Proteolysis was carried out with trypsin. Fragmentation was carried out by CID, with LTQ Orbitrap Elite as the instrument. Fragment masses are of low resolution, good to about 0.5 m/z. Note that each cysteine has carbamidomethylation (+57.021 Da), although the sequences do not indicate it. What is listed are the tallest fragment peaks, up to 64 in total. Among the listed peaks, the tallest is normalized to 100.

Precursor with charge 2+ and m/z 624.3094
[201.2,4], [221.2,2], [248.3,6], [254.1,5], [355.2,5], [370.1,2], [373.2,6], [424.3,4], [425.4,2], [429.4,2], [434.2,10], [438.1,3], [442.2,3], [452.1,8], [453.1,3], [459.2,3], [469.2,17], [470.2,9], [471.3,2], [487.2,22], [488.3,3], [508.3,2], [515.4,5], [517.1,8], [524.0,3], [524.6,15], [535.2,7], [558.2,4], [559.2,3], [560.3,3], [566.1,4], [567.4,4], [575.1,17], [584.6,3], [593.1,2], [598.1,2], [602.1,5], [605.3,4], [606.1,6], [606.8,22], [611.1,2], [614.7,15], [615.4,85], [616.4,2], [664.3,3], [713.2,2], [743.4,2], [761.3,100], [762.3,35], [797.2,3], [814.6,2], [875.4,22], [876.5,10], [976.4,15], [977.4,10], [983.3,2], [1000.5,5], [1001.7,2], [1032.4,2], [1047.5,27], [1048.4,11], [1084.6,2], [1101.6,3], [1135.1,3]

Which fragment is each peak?
248.3 (y2 +TK), 434.2 (y4 +GE), 535.2 (y5 +T), 664.3 (y6 +E), 761.3 (y7 +P), 875.4 (y8 +N), 976.4 (y9 +T), 1047.5 (y10 +A), 524.6 (y10 2+), 575.1 (y11 2+ +T), 201.2 (b2 +VT), 373.2 (b4 +AT), 487.2 (b5 +N), 713.2 (b7 +PE), 1000.5 (b10 +TGE), 1101.6 (b11 +T), 254.1 (b3-H2O), 355.2 (b4-H2O), 469.2 (b5-H2O), 983.3 (b10-NH3), 459.2 (a5), 615.4 (precursor-H2O 2+), 488.3 (b5 isotope), 762.3 (y7 isotope), 876.5 (y8 isotope), 977.4 (y9 isotope), 1048.4 (y10 isotope)

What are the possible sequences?
VTATNPETGETK
P(correct): 99%

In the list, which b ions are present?
b2, b4, b5, b7, b10 and b11.

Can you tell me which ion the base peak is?
m/z 761.3 is identified as y7, representing the last 7 residues (PETGETK), charge 1+.